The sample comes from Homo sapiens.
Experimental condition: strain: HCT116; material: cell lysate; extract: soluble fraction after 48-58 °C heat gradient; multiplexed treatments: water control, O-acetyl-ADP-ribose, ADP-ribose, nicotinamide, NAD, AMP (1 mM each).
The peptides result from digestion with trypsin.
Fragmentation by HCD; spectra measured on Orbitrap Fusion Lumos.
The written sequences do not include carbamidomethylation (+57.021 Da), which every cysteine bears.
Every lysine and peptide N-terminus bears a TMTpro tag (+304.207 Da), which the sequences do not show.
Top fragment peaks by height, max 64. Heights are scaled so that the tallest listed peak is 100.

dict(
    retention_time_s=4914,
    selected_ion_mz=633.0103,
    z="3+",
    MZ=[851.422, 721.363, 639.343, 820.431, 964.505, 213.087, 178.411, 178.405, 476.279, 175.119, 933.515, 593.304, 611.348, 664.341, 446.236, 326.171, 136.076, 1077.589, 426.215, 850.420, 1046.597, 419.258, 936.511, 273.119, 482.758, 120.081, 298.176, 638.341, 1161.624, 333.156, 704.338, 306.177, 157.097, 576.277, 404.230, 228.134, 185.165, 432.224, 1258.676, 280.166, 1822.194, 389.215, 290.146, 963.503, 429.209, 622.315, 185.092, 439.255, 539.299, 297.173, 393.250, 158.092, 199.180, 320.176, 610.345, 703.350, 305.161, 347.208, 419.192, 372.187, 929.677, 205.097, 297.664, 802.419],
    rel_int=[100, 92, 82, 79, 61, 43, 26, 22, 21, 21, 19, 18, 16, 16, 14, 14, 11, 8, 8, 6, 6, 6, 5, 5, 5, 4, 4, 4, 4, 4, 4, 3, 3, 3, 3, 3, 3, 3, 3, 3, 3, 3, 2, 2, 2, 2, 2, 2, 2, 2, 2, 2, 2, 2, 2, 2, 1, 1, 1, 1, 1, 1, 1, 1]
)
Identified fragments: 175.12 [y1 +R]; 290.15 [y2 +D]; 389.22 [y3 +V]; 446.24 [y4 +G]; 593.30 [y5 +F]; 664.34 [y6 +A]; 721.36 [y7 +G]; 820.43 [y8 +V]; 933.52 [y9 +I]; 1046.60 [y10 +L]; 1161.62 [y11 +D]; 1258.68 [y12 +P]; 419.26 [b1 +N]; 476.28 [b2 +G]; 639.34 [b3 +Y]; 851.42 [b5 +PD]; 964.51 [b6 +L]; 1077.59 [b7 +I]; 158.09 [y1-NH3]; 273.12 [y2-NH3]; 372.19 [y3-NH3]; 429.21 [y4-NH3]; 576.28 [y5-NH3]; 703.35 [y7-H2O]; 704.34 [y7-NH3]; 802.42 [y8-H2O]; 622.32 [b3-NH3]; 611.35 [a3]; 936.51 [a6]; 157.10 [internal VG]; 185.09 [internal PD-CO]; 205.10 [internal FG]; 213.09 [internal PD]; 228.13 [internal VGA]; 326.17 [internal PDL]; 333.16 [internal GAFG]; 419.19 [internal FGVD]; 439.26 [internal PDLI]; 120.08 [immonium F]; 136.08 [immonium Y]
Likeliest peptide: NGYPDLIVGAFGVDR - near certain
Mods: only the fixed ones
Monoisotopic mass: 1896.0066 Da
Error: +1.3 ppm
Cleavages seen: 14 of 14
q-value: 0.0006
Protein: Integrin alpha-V (ITGAV, P06756)
Location: 447-461
Organism: Homo sapiens